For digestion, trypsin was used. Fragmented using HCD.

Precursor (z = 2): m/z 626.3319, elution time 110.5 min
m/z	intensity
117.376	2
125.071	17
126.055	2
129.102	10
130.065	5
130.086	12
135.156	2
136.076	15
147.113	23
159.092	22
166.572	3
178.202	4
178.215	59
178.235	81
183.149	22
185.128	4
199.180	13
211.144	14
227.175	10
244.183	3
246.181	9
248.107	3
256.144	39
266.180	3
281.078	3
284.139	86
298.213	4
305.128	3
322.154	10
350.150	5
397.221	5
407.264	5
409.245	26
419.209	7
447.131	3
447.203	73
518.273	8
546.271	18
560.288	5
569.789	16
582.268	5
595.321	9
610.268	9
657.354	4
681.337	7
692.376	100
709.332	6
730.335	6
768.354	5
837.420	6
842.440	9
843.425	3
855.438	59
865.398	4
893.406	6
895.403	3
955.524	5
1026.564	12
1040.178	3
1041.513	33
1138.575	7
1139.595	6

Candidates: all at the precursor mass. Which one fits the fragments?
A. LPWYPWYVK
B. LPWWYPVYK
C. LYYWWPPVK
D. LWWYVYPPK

Selected: A, LPWYPWYVK.

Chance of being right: 0.99
Interpreted peaks:
mz,ion
129.102,y1-H2O
130.086,y1-NH3
136.076,imm(Y)
147.113,y1
159.092,imm(W)
183.149,a2
211.144,b2
246.181,y2
397.221,b3
409.245,y3
447.203,internal PWY
546.271,internal PWYV
560.288,b4
569.789,y8²⁺
595.321,y4
610.268,internal YPWY
692.376,y5
730.335,internal PWYPW
843.425,b6
855.438,y6
1041.513,y7
1138.575,y8
Probably mixed in: ILALNASYFLK (2+), giving b2 227.175, b3 298.213, y3 407.264, y7 842.440, y8 955.524, y9 1026.564